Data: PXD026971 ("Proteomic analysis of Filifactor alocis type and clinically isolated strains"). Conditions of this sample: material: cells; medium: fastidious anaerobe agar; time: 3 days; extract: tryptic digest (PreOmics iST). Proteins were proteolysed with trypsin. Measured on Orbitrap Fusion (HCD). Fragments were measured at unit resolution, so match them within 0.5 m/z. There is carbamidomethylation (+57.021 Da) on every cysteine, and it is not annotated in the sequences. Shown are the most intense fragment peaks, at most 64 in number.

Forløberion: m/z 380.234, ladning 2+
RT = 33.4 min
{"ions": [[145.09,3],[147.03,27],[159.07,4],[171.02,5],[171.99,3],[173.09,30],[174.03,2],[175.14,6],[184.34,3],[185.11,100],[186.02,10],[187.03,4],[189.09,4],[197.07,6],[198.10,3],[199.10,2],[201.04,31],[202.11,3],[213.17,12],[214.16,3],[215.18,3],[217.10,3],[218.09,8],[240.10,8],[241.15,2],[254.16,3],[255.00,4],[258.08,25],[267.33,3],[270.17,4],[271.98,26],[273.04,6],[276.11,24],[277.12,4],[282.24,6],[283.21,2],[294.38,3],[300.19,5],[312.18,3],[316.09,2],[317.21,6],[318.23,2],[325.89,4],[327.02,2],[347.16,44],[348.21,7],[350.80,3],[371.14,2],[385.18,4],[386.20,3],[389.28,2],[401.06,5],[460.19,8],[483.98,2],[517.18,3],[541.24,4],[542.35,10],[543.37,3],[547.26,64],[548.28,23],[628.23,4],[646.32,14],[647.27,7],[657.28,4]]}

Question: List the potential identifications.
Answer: LVSIAEK (confident, 99%)

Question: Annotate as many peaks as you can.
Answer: {"y1": 147.03, "y2": 276.11, "y3": 347.16, "y4": 460.19, "y5": 547.26, "y6": 646.32, "b2": 213.17, "b3": 300.19, "y2-H2O": 258.08, "b3-H2O": 282.24, "a2": 185.11, "y5 isotope": 548.28, "y6 isotope": 647.27}

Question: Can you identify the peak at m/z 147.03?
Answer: At m/z 147.03 the ion is y1, which denotes the last residue (K), charge 1+.